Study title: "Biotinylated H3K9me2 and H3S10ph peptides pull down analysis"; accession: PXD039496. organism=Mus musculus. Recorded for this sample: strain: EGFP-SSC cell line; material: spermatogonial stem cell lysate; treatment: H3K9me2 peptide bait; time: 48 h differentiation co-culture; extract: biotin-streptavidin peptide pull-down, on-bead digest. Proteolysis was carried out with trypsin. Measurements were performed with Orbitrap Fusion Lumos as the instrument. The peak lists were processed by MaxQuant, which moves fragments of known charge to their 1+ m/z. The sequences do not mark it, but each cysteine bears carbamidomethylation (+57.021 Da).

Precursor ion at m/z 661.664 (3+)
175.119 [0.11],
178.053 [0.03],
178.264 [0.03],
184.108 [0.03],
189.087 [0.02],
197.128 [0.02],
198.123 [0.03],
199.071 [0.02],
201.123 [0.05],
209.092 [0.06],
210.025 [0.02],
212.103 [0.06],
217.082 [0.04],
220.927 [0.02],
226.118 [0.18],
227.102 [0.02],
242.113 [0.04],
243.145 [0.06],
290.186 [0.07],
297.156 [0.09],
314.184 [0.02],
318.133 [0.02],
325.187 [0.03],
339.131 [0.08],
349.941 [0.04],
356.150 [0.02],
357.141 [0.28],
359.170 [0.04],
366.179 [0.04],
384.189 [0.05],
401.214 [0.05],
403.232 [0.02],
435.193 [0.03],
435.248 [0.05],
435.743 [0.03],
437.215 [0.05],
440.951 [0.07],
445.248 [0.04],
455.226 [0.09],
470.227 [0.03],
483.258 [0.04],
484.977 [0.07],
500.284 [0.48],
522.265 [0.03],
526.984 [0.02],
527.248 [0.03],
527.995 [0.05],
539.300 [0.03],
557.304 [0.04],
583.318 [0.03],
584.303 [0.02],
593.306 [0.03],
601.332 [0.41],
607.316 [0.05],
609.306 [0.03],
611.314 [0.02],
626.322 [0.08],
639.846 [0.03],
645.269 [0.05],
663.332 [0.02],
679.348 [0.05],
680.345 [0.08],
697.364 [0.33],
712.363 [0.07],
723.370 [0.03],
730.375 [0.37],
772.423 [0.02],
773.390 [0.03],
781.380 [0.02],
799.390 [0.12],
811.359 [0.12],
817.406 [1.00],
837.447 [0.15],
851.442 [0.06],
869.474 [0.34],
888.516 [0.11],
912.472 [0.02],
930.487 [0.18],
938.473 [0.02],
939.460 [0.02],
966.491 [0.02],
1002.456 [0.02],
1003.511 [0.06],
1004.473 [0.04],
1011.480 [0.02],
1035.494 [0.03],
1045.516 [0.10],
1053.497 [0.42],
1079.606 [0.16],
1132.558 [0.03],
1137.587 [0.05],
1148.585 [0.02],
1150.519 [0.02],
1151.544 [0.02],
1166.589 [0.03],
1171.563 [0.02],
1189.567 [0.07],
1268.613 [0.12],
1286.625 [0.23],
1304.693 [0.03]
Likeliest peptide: NKPQASAPGSDLSETPVER, 99%
Mods: none
Formula: C82H135N25O32
Explained intensity: 69%
Bonds covered: 14 of 18
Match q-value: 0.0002
Order not shown by the fragments: N1-K2, P3-A5, V17-E18
Labelled peaks: [(175.119, "y1"), (403.232, "y3"), (500.284, "y4"), (601.332, "y5"), (730.375, "y6"), (817.406, "y7"), (930.487, "y8"), (1045.516, "y9"), (1132.558, "y10"), (1189.567, "y11"), (1286.625, "y12"), (243.145, "b2"), (539.300, "b5"), (626.322, "b6"), (697.364, "b7"), (851.442, "b9"), (938.473, "b10"), (1053.497, "b11"), (527.248, "b11++"), (1166.589, "b12"), (483.258, "y4-NH3"), (583.318, "y5-H2O"), (584.303, "y5-NH3"), (712.363, "y6-H2O"), (799.390, "y7-H2O"), (912.472, "y8-H2O"), (1171.563, "y11-H2O"), (1268.613, "y12-H2O"), (226.118, "b2-NH3"), (522.265, "b5-NH3"), (609.306, "b6-NH3"), (679.348, "b7-H2O"), (680.345, "b7-NH3"), (1035.494, "b11-H2O"), (1148.585, "b12-H2O"), (189.087, "internal SE-CO"), (197.128, "internal PV"), (199.071, "internal SE-H2O"), (201.123, "internal LS"), (217.082, "internal SE"), (242.113, "internal PGS"), (297.156, "internal PQA"), (318.133, "internal SET"), (357.141, "internal PGSD"), (384.189, "internal PQAS"), (455.226, "internal PQASA"), (470.227, "internal PGSDL")]